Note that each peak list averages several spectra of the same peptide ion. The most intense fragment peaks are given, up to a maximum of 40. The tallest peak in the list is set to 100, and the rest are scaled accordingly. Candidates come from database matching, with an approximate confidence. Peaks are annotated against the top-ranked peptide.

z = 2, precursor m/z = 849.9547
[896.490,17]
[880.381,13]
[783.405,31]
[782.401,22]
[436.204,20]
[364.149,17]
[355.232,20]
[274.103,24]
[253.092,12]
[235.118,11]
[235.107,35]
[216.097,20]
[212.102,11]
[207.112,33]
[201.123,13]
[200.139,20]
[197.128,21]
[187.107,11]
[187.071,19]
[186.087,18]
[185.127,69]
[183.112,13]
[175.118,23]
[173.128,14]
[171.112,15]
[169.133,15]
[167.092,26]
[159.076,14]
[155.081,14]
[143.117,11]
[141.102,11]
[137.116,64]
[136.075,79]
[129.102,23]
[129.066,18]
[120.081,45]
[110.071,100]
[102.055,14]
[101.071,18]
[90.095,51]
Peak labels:
101.071 a2
102.055 imm. E
129.066 b2
175.118 y1
Leading candidate: AGNTPVVIDETADIKR [toss-up, 60%]; else TQLATAASLRMDKHR [long shot, 10%]; else another sequence or form [long shot, 30%]

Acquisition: The sample material stems from Escherichia coli. The method of fragmentation was HCD.